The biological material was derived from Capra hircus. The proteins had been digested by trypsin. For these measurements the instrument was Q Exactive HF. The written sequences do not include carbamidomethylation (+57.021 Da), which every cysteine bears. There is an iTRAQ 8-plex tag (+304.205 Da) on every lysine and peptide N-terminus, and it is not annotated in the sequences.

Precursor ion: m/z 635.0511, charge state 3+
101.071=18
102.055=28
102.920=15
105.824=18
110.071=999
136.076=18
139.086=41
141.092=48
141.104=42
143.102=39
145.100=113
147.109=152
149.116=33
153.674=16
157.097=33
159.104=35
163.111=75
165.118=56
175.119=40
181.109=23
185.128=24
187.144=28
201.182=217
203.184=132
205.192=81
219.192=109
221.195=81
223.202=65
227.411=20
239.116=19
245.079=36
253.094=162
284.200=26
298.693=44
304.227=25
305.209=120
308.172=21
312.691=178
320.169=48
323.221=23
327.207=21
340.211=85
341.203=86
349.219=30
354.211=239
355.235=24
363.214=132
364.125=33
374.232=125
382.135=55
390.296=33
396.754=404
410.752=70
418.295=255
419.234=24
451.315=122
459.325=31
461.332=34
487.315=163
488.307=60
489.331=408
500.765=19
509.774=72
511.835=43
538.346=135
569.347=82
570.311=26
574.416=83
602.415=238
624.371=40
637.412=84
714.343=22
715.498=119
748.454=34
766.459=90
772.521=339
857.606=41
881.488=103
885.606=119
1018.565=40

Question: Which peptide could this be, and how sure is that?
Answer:
- LAILGIHN(+0.98)EVSK - 99%

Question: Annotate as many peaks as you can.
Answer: 102.055 = E immonium; 110.071 = H immonium; 185.128 = internal AI; 253.094 = internal HN(+0.98); 305.209 = whole tag; 308.172 = internal GIH; 355.235 = internal AILG; 364.125 = internal HN(+0.98)E-H2O; 382.135 = internal HN(+0.98)E; 390.296 = a1; 418.295 = b1; 451.315 = y1; 461.332 = a2; 489.331 = b2; 500.765 = y6-H2O^2+; 509.774 = y6^2+; 511.835 = b7^2+; 538.346 = y2; 569.347 = b8^2+; 574.416 = a3; 602.415 = b3; 637.412 = y3; 715.498 = b4; 748.454 = y4-H2O; 766.459 = y4; 772.521 = b5; 857.606 = a6; 881.488 = y5; 885.606 = b6

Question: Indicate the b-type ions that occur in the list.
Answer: b1, b2, b3, b4, b5, b6, b7 and b8.

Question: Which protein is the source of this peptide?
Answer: Actinin alpha 1 (ACTN1, A0A452ETN5), residues 566 to 577 (shared; other genes: 4).

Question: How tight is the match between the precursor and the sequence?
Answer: Theory gives m/z 635.0539; the error is then -4.5 ppm.

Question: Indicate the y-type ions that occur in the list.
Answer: y1, y2, y3, y4, y5 and y6.